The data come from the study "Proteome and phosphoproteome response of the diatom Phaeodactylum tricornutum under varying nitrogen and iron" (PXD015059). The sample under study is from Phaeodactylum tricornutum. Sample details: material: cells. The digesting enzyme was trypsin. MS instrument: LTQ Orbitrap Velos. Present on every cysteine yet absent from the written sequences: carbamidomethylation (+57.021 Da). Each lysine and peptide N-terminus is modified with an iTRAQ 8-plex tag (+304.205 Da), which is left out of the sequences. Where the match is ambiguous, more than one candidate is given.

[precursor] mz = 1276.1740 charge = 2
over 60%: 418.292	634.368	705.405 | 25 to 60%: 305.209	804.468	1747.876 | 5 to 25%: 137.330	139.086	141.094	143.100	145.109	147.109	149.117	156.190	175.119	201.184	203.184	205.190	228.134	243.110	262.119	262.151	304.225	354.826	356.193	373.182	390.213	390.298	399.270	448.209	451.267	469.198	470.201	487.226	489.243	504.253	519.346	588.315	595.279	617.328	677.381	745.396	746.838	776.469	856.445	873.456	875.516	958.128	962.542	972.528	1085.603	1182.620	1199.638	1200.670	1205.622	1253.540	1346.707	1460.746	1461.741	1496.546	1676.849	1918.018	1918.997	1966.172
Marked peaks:
175.119 → y1
262.151 → y2
390.213 → y3
504.253 → y4
617.328 → y5
745.396 → y6
873.456 → y7
972.528 → y8
1085.603 → y9
1199.638 → y10
1346.707 → y11
1460.746 → y12
1676.849 → y14
1747.876 → y15
418.292 → b1
519.346 → b2
634.368 → b3
705.405 → b4
804.468 → b5
875.516 → b6
962.542 → b7
1205.622 → b9
373.182 → y3-NH3
487.226 → y4-NH3
1182.620 → y10-NH3
1918.018 → b15-NH3
390.298 → a1
228.134 → int NI
243.110 → int NQ
262.119 → int NF
356.193 → int VQQ
489.243 → int NFNI
1461.741 → y12 13C
First choice: ITDAVASENFNIVQQINQSR (prob. 99%)
Modified residues: only the fixed ones; Elemental formula: C102[13C]7H179N32[15N]O37; Error: -0.4 ppm; Intensity explained: 69%; Cleavages seen: 19 of 19; Organism: Phaeodactylum tricornutum; Precursor neutral mass: 2550.333 Da; Order taken from the database: none